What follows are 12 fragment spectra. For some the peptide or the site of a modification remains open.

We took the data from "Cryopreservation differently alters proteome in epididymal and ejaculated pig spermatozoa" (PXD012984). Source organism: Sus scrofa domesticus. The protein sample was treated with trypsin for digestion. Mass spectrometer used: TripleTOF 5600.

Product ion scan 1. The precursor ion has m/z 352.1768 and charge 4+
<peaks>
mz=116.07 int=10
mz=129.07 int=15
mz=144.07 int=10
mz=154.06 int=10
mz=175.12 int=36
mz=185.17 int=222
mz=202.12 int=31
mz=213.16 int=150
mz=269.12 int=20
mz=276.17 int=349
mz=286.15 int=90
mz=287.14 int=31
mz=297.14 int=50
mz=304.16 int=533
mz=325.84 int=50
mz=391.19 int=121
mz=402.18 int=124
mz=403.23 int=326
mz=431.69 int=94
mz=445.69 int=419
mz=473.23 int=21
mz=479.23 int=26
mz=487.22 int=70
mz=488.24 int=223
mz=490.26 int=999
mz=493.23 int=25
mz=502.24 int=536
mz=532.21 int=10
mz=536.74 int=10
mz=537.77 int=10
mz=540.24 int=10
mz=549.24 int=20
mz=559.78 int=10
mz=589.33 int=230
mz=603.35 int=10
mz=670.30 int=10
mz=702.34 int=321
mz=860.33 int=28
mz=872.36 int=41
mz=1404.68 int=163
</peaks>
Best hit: MREDRDSLVER
Match probability: 0.99
Other candidates: nothing close
Precursor error: +0.1 ppm; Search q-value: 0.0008
Assigned peaks:
mz,ion
502.24,b8^2+
304.16,y2
445.69,b7^2+
403.23,y3
185.17,internal LV-CO
213.16,internal LV
402.18,b6^2+
286.15,y2-H2O
872.36,b7-H2O
175.12,y1
202.12,y3^2+
287.14,y2-NH3
493.23,b8-H2O^2+
559.78,y9^2+
603.35,y5
670.30,b5-H2O

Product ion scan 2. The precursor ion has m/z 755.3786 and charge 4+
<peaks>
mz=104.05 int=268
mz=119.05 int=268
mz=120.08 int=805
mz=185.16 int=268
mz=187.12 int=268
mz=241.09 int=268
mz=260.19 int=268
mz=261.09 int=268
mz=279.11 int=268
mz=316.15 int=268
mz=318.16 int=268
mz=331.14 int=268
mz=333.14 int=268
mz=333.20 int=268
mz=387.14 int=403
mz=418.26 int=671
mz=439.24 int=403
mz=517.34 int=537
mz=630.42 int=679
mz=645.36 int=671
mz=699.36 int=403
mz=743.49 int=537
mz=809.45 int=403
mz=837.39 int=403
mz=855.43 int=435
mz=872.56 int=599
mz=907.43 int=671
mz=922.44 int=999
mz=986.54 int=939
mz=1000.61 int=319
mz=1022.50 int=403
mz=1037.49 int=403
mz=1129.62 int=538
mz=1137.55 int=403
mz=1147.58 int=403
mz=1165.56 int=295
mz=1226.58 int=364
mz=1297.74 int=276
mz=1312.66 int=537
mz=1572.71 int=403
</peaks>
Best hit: QFAAIHAEAPEFMEMSVEQEILVTGIK
Match probability: 0.90
Other candidates: nothing close
Precursor error: -0.8 ppm; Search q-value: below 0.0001
Assigned peaks:
mz,ion
922.44,b9-NH3
630.42,y6
418.26,y4
872.56,y8
517.34,y5
743.49,y7
1572.71,b14
1000.61,y9
1165.56,b11
1297.74,y12-H2O
104.05,immonium M
260.19,y2

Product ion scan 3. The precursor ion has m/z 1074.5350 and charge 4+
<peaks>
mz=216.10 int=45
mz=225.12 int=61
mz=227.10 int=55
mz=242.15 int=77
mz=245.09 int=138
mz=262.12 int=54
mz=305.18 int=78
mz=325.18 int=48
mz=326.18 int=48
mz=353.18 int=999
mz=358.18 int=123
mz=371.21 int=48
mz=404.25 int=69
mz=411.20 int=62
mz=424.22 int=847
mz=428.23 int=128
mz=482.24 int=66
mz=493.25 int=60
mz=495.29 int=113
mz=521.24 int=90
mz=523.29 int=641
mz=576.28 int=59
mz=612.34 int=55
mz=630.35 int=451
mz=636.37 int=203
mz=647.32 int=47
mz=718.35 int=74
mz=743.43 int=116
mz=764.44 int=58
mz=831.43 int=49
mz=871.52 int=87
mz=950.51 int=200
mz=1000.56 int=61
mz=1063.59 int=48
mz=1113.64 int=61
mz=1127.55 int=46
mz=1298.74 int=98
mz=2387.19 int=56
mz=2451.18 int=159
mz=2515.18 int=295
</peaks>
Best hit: (pyro)-QLQAVLQWIAASQFNVPM(ox)LYFM(ox)GDDDGQLEKLPEVSAK
Match probability: 0.90
Other candidates: nothing close
Precursor error: +3.3 ppm; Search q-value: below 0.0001
Assigned peaks:
mz,ion
353.18,b3
424.22,b4
523.29,b5
630.35,y6
2515.18,y22
636.37,b6
950.51,b8
2451.18,y22-CH4SO
245.09,internal PM(ox)
428.23,internal LQW
358.18,internal PM(ox)L
743.43,y7
495.29,a5
1298.74,y12
521.24,internal PM(ox)LY
871.52,y8
305.18,y3
242.15,internal LQ
404.25,y4
225.12,b2
1000.56,y9
1113.64,y10
764.44,b7
227.10,internal PE
262.12,internal FN
325.18,a3
371.21,internal WIA
1063.59,b9
216.10,internal SQ

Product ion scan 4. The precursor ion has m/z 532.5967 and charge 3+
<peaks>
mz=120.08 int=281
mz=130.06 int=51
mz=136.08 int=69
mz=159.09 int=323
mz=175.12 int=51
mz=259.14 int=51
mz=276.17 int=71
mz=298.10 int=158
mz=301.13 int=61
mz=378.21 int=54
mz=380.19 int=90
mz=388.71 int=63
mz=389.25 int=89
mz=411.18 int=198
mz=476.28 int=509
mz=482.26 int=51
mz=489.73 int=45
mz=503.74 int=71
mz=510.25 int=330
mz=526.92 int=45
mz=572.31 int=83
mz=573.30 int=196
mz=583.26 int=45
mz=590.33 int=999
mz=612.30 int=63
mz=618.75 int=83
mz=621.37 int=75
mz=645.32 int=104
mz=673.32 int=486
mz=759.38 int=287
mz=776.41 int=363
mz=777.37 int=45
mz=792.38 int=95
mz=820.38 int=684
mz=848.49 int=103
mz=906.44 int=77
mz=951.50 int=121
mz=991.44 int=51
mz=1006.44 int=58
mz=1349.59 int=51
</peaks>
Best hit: C(cam)HLVYFWNSLTR
Match probability: 0.99
Other candidates: nothing close
Precursor error: -2.0 ppm; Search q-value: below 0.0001
Assigned peaks:
mz,ion
590.33,y5
820.38,b6
476.28,y4
673.32,b5
776.41,y6
510.25,b4
159.09,immonium W
759.38,y6-NH3
120.08,immonium F
411.18,b3
573.30,y5-NH3
298.10,b2
645.32,a5
792.38,a6
380.19,y6-NH3^2+
389.25,y3
572.31,y5-H2O
906.44,y7-NH3
276.17,y2
503.74,b7^2+
136.08,immonium Y
388.71,y6^2+
301.13,internal WN
259.14,y2-NH3
175.12,y1
526.92,parent-NH3^3+

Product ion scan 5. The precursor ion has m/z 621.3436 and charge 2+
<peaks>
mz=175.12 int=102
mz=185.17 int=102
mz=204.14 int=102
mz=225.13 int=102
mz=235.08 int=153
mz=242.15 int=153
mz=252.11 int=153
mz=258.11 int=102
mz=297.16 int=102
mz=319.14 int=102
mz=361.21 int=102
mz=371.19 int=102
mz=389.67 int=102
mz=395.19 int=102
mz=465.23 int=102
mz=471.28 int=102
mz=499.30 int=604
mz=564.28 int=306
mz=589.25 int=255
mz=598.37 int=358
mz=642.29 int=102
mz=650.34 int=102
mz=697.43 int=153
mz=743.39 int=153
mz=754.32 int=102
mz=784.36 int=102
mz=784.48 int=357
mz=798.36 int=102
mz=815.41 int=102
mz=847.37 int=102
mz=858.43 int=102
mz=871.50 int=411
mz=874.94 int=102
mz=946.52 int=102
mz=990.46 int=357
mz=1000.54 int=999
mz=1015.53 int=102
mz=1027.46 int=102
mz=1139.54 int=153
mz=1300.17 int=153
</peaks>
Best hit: LQESSVVPINR
Match probability: 0.99
Other candidates: nothing close
Precursor error: -3.9 ppm; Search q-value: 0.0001
Assigned peaks:
mz,ion
1000.54,y9
499.30,y4
871.50,y8
598.37,y5
784.48,y7
242.15,b2
697.43,y6
743.39,b7
225.13,b2-NH3
258.11,internal QE
371.19,b3

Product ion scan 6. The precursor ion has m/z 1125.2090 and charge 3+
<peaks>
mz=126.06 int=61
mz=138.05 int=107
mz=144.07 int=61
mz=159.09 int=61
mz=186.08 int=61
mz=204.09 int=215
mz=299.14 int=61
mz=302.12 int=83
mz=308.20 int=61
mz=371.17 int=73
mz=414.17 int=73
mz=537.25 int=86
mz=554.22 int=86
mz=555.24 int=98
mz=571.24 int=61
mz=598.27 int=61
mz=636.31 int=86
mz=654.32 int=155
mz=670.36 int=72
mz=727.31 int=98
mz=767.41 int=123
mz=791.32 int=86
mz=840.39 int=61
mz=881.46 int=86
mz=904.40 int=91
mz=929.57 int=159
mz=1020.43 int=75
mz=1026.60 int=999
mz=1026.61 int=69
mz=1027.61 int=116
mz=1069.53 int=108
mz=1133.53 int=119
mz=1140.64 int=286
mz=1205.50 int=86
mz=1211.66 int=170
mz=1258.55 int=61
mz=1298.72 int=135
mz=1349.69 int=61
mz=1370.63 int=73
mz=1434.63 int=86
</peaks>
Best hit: TKPGC(cam)SM(ox)LEIWDVEDPSNSANPPLC(cam)SVLLK
Match probability: 0.60
Other candidates: nothing close
Assigned peaks:
mz,ion
1026.60,y9
1140.64,y10
1211.66,y11
654.32,internal PPLC(cam)SV
1298.72,y12
1133.53,b10
1027.61,y9 M+1
1069.53,b10-CH4SO
1434.63,b12
1020.43,b9
1370.63,b12-CH4SO
371.17,internal PLC(cam)
670.36,internal PLC(cam)SVL

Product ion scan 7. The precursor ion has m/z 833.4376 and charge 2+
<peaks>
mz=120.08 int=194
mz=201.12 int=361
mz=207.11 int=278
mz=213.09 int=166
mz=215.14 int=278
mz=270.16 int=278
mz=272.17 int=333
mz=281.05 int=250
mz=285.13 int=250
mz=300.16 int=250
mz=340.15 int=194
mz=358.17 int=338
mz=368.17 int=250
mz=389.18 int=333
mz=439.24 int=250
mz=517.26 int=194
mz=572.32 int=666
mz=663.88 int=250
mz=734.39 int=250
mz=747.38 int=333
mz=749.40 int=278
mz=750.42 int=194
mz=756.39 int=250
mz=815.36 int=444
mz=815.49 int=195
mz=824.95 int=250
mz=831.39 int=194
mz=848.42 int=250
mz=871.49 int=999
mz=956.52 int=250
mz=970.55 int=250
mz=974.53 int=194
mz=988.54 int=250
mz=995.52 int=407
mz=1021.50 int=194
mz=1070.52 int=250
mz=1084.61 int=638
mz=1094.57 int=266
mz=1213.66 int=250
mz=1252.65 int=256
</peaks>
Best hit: (pyro)-QIDLENVWLHFIR
Match probability: 0.99
Other candidates: nothing close
Precursor error: -4.1 ppm; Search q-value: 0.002
Assigned peaks:
mz,ion
871.49,y6
572.32,y4
1084.61,y8
207.11,b2-H2O
1094.57,b9
663.88,y10^2+
970.55,y7
1213.66,y9
120.08,immonium F
340.15,b3

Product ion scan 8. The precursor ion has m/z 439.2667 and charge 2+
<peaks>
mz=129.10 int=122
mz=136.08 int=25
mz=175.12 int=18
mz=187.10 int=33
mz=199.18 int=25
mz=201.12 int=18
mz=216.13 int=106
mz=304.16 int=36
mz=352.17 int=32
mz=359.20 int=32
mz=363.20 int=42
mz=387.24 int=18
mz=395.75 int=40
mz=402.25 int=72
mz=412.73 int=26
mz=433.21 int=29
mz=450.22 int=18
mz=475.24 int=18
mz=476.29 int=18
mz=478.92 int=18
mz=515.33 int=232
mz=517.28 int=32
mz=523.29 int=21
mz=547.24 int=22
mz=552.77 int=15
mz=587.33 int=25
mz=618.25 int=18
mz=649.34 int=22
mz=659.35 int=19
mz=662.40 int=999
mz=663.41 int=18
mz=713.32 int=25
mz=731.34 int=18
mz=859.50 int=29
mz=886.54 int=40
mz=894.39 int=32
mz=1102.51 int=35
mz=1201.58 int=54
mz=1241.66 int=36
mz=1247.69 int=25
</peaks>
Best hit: SKFINLR
Match probability: 0.99
Other candidates: nothing close
Precursor error: +0.8 ppm; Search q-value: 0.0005
Assigned peaks:
mz,ion
662.40,y5
515.33,y4
216.13,b2
402.25,y3
363.20,b3
395.75,y6^2+
175.12,y1
387.24,y6-NH3^2+
476.29,b4

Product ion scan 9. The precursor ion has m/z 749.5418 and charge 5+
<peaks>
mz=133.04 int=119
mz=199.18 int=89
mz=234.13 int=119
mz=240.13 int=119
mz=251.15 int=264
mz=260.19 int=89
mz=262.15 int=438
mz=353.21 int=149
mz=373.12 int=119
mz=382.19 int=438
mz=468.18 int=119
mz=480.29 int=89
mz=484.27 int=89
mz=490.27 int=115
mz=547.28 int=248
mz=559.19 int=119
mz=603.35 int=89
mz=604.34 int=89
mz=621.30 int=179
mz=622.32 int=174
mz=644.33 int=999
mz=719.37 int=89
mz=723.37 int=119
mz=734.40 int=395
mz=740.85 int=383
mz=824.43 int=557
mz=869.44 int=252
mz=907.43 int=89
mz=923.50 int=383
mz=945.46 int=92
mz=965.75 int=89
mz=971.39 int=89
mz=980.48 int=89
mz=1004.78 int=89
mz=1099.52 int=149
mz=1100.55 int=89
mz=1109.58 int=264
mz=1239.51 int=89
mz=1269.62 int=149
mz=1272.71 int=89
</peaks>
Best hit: IHMPAALVDNLC(cam)DDRYNWC(cam)YHTEPQPGLDSR
Match probability: 0.90
Other candidates: nothing close
Precursor error: +0.3 ppm; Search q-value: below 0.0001
Assigned peaks:
mz,ion
644.33,y6
262.15,y2
382.19,b3
734.40,b7
251.15,b2
869.44,y8
547.28,y5
1099.52,y10
240.13,internal PAA
980.48,y9-H2O

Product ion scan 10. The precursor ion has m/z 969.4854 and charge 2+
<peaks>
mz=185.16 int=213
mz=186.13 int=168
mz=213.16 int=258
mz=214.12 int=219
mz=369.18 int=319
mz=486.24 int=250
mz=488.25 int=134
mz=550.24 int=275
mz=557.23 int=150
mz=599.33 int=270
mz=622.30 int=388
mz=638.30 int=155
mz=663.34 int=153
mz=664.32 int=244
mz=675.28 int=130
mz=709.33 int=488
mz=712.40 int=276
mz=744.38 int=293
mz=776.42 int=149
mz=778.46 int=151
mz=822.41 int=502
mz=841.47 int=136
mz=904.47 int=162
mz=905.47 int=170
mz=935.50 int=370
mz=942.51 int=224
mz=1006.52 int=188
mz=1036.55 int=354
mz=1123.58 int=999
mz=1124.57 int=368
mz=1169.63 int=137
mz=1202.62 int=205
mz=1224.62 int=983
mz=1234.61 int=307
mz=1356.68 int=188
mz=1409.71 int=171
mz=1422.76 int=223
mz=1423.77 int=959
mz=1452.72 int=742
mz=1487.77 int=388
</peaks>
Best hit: VLESGPMTSTLLSSWSSR
Match probability: 0.99
Other candidates: nothing close
Precursor error: -0.1 ppm; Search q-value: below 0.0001
Assigned peaks:
mz,ion
1123.58,y10
1224.62,y11
1452.72,y13
822.41,y7
709.33,y6
622.30,y5
935.50,y8
1036.55,y9
213.16,b2
185.16,a2

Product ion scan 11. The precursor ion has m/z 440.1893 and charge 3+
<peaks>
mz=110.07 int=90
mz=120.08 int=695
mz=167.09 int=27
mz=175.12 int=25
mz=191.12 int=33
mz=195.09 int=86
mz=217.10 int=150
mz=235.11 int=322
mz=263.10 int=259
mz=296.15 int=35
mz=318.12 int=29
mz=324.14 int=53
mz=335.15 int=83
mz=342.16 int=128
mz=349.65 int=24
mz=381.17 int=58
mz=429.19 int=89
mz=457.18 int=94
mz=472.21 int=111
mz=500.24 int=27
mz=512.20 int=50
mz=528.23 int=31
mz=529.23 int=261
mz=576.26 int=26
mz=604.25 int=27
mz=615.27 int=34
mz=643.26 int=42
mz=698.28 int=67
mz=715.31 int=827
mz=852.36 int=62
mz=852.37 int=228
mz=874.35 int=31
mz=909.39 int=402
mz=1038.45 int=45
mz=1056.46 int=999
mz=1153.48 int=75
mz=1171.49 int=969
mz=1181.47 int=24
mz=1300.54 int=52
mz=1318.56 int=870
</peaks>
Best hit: FDFGHWGHC(cam)R
Match probability: 0.99
Other candidates: nothing close
Precursor error: -0.1 ppm; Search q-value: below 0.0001
Assigned peaks:
mz,ion
1056.46,y8
1171.49,y9
1318.56,parent
715.31,y5
120.08,immonium F
909.39,y7
235.11,a2
529.23,y4
263.10,b2
852.37,y6
342.16,internal FGH
472.21,y3
457.18,internal DFGH
110.07,immonium H
195.09,internal GH
335.15,y2
1153.48,y9-H2O
698.28,y5-NH3
381.17,internal GHW
324.14,internal HW
512.20,y4-NH3
296.15,internal HW-CO
528.23,internal FGHW
318.12,y2-NH3
167.09,internal GH-CO
604.25,b5
576.26,a5
175.12,y1
349.65,y5-NH3^2+

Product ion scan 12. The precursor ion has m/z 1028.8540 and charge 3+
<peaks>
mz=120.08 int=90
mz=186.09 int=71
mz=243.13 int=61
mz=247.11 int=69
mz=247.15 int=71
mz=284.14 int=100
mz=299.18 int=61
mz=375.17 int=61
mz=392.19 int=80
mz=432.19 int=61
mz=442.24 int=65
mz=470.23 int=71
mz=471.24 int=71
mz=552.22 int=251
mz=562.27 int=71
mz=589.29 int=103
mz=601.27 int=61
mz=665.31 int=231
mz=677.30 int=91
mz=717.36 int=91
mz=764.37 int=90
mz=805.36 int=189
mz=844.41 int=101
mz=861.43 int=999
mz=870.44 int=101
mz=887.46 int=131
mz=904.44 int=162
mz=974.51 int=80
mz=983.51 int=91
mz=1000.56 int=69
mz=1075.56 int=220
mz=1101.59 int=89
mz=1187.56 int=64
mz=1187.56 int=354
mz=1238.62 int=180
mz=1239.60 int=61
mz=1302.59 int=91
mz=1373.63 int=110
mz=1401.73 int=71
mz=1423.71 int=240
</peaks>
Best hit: FVVENQGLITGNEFLGQYTLPVLC(cam)MNK
Match probability: 0.99
Other candidates: nothing close
Precursor error: -1.9 ppm; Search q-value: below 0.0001
Assigned peaks:
mz,ion
861.43,y7
552.22,y4
1423.71,y12
665.31,y5
1075.56,y9
1238.62,y10
887.46,b8
589.29,b5
844.41,y7-NH3
870.44,b8-NH3
717.36,b6
983.51,b9-NH3
120.08,immonium F
764.37,y6
1101.59,b10
392.19,y3
974.51,y8
247.15,b2
1000.56,b9
375.17,y3-NH3